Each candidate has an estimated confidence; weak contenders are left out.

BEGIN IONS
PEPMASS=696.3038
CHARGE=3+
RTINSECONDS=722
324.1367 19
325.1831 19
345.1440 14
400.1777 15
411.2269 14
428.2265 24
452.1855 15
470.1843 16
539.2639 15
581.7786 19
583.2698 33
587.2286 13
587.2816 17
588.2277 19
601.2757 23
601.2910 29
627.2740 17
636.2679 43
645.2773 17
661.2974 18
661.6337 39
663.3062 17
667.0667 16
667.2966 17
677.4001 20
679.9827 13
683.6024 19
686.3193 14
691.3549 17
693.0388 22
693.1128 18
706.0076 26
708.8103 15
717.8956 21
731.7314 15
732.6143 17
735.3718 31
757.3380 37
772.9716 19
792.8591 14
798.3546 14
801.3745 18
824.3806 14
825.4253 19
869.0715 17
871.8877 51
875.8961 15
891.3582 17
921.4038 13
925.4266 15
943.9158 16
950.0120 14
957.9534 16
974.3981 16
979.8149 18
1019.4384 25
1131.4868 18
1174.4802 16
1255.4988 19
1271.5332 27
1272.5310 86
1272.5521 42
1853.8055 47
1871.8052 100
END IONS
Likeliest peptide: SQEGTAEIPAEC(cam)QEEH(cam)SK
Confidence: 70%
Measured neutral mass: 2085.890 Da
Fragment matches:
ion	m/z
y3	428.2265
y5	686.3193
y7	974.3981
y9	1174.4802
y10	1271.5332
y10++	636.2679
y12++	757.3380
y13++	792.8591
y15++	871.8877
y16	1871.8052
y17+++	667.2966
b3	345.1440
y4-H2O	539.2639
y10-H2O++	627.2740
y16-H2O	1853.8055
b8-H2O	798.3546
internal-AEIP	411.2269

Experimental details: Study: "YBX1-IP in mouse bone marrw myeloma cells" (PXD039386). Biological source: Mus musculus. Recorded for this sample: material: bone marrow myeloma cells; treatment: immunoprecipitation with anti-YBX1 antibody; extract: YBX1 immunoprecipitate, in-gel trypsin digest. The sample was digested using trypsin. Precursors were fragmented using CID; instrument: Q Exactive HF.